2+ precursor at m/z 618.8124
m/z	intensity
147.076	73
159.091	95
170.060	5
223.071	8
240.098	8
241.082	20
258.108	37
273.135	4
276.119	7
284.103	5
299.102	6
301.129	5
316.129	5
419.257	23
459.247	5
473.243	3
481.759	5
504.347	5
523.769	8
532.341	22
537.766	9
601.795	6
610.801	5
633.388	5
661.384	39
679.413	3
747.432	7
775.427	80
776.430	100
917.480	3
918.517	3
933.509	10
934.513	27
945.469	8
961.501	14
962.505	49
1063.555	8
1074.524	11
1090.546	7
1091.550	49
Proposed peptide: (tmtpro)-NLENWEQ
Assignment confidence: very high
Modified residues: a TMTpro tag on the N-terminus | Cleavages seen: 6 of 6 | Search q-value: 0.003 | Protein: DmX-like protein 2 (Dmxl2, Q8BPN8) | Organism: Mus musculus | Measured neutral mass: 1235.610 Da | Specificity: one end was not made by the enzyme | Order taken from the database: none
Fragment ions: 147.08 y1 +Q, 276.12 y2 +E, 419.26 b1 +(tmtpro)-N, 532.34 b2 +L, 661.38 b3 +E, 775.43 b4 +N, 961.50 b5 +W, 1090.55 b6 +E, 258.11 y2-H2O, 504.35 a2, 633.39 a3, 747.43 a4, 933.51 a5, 273.14 int(NW-CO), 301.13 int(NW), 316.13 int(WE), 159.09 imm. W

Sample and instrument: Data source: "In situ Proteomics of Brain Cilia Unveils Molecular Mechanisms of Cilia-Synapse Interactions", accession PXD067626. Source species: Mus musculus. Sample details: extract: streptavidin-enriched biotinylated proteins; fraction: fraction 2. Proteolysis: trypsin. Ions fragmented via HCD.